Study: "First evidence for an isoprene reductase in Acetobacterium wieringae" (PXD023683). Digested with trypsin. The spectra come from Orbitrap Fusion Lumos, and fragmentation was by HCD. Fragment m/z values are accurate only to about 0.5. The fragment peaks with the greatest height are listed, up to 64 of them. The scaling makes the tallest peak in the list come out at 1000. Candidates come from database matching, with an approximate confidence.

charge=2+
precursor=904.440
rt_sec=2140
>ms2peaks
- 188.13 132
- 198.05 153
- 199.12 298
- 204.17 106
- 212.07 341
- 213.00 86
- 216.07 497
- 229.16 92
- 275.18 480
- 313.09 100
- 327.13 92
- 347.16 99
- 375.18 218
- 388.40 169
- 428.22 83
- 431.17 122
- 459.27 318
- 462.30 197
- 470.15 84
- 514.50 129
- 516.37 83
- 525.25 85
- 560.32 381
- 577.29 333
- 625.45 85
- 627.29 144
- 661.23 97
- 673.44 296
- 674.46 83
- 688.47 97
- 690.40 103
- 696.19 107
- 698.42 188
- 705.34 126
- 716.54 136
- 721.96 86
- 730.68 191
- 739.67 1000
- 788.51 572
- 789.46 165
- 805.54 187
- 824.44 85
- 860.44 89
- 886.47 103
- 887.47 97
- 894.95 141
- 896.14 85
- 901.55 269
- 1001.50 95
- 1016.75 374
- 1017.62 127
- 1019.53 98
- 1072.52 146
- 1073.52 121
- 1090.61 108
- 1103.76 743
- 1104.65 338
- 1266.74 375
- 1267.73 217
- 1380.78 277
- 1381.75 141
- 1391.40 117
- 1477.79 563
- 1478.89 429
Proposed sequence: NTDPNYSDIDLTAIAGK [0.99]
PTMs: none; Molecular formula: C77H122N20O30; Calculated monoisotopic mass: 1806.8636 Da; Intensity explained: 67%
What each peak is: a2+ (188.13) | b2-H2O+ (198.05) | b2-NH3+ (199.12) | y2+ (204.17) | b2+ (216.07) | y3+ (275.18) | b3-H2O+ (313.09) | y4+ (388.40) | b4+ (428.22) | y5+ (459.27) | b5-NH3+ (525.25) | y6+ (560.32) | y7+ (673.44) | y7+ M+1 (674.46) | b6-NH3+ (688.47) | b6+ (705.34) | y14++ (739.67) | y8+ (788.51) | y8+ M+1 (789.46) | y9+ (901.55) | y10+ (1016.75) | y10+ M+1 (1017.62) | y11+ (1103.76) | y11+ M+1 (1104.65) | y12+ (1266.74) | y12+ M+1 (1267.73) | y13+ (1380.78) | y13+ M+1 (1381.75) | y14+ (1477.79) | y14+ M+1 (1478.89)